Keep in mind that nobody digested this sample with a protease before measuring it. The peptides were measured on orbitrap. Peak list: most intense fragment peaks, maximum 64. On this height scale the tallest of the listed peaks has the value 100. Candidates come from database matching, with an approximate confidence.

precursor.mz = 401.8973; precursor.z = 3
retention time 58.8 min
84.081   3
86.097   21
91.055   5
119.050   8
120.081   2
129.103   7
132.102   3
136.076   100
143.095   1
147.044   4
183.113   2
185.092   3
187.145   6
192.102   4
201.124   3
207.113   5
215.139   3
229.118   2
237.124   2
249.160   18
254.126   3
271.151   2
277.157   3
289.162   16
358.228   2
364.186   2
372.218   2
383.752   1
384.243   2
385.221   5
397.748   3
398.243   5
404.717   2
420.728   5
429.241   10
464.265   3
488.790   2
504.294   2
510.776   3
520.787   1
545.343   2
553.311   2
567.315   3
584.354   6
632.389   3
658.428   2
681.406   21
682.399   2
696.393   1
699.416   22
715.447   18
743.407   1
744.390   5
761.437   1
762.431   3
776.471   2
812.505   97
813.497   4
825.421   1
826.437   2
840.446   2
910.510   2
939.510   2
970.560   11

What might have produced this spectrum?
YLDPGLREKL
ID confidence: 99%
Other candidates: none

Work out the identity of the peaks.
Imm-Y (136.076) | y7 (812.505) | int(PGLREK) (681.406) | Imm-L/I (86.097) | y6 (715.447) | a2 (249.160) | y7-17(2+) (398.243) | y7-18(2+) (397.748) | y1 (132.102) | int(LD-28) (201.124) | b2 (277.157) | y8(2+) (464.265) | Imm-K-17 (84.081) | y5 (658.428) | int(LD) (229.118) | y4 (545.343) | y8-17 (910.510) | a3 (364.186) | y6(2+) (358.228) | int(PGLRE) (553.311) | y3-17 (372.218)

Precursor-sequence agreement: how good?
The calculated m/z equals 401.8959; accordingly, the error equals +3.4 ppm.

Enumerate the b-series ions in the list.
b2.